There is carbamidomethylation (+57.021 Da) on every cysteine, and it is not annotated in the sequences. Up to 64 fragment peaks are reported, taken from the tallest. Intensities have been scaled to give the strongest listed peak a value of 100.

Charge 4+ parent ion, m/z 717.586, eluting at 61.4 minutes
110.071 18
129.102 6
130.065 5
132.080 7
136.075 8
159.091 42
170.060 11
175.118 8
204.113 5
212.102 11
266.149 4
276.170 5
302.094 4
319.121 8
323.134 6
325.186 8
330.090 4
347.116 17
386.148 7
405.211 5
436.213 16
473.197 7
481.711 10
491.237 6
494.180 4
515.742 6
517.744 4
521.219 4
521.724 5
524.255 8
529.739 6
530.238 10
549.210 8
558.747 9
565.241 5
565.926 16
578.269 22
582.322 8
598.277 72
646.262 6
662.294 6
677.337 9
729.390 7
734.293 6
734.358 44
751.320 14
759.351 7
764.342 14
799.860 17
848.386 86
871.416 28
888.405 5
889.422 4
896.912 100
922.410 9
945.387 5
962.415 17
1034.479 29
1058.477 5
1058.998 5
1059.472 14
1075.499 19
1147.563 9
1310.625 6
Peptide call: WCFKEPNLPPAGCYIYHGVSGVCR
Reliability: 0.99
Molecular formula: C129H187N35O34S3 | Calculated monoisotopic mass: 2866.3142 Da | Intensity explained: 74% | Protein match: Trefoil factor 2-like (LOC116305200, A0A6P8IY78) | Position in protein: 119-142 | Observed mass: 2866.315 Da
Peak identities:
110.071: immonium H
136.075: immonium Y
159.091: immonium W
175.118: y1
212.102: int PN
266.149: int PPA
276.170: int FK
319.121: a2
325.186: int PNL
347.116: b2
386.148: int PAGC
405.211: int FKE
436.213: y8++
473.197: b7-NH3++
481.711: b7++
491.237: y4
494.180: b3
517.744: y9++
529.739: b8-NH3++
549.210: int PAGCY
565.241: int CFKE
565.926: y15+++
578.269: y5
598.277: y16+++
646.262: int PPAGCY
662.294: int PAGCYI
677.337: y6
734.293: b5-NH3
734.358: y7
751.320: b5
764.342: y13++
799.860: y14++
871.416: y8
888.405: y16-NH3++
896.912: y16++
945.387: b7-NH3
962.415: b7
1034.479: y9
1058.477: b8-NH3
1058.998: y19++
1075.499: b8
1147.563: y10
1310.625: y11

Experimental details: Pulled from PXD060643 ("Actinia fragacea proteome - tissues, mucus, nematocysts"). The material is from Actinia fragacea. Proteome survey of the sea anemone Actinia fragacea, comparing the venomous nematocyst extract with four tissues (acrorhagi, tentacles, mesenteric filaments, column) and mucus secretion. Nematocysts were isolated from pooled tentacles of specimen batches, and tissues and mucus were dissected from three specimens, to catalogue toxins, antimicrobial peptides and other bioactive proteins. The sample: material: nematocysts; extract: SDT buffer protein extract, trypsin digest. The digestion used trypsin. Instrument used: Q Exactive HF.